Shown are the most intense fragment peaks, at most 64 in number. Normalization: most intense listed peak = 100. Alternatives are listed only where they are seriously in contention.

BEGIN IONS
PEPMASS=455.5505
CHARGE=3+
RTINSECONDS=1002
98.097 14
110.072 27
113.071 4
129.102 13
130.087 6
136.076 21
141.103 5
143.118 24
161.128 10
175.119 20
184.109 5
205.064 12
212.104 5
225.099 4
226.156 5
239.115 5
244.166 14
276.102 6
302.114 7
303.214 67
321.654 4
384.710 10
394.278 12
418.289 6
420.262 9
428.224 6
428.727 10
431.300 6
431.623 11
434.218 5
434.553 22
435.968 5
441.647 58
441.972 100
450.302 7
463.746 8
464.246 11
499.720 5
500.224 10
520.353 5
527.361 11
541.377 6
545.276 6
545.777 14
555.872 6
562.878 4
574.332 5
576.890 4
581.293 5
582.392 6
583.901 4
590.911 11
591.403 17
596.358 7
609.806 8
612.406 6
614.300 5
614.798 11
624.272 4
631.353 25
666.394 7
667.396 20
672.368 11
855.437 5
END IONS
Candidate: M(+15.99)GAYASHGGVDKR [high, 99%]
Modified residues: oxidation on M1 | Formula: C56H89N19O19S | Mass error: -0.4 ppm | Share of listed intensity explained: 29% | Bond coverage: 9 of 12 | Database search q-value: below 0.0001 | Source protein: Alkyl hydroperoxide reductase AhpD (ahpD, A0A102LMR2) | Position in protein: 104-116 | Observed mass: 1363.630 Da | Order taken from the database: M1-G2, G9-D11
Peak assignments: H immonium = 110.072, Y immonium = 136.076, y1 = 175.119, b2 = 205.064, b3-CH4SO = 212.104, b3 = 276.102, y2 = 303.214, y7 2+ = 384.710, y8 2+ = 428.224, parent-CH4SO 3+ = 434.218, y9 2+ = 463.746, y10 2+ = 545.276, y5 = 574.332, y6 = 631.353, y8 = 855.437

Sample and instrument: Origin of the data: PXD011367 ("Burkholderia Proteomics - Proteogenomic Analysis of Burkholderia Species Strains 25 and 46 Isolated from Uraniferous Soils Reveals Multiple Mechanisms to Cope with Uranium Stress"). Biological source: Burkholderia sp. H5.7(2011). Digestion protease: trypsin. The experiment used Q Exactive as its mass spectrometer.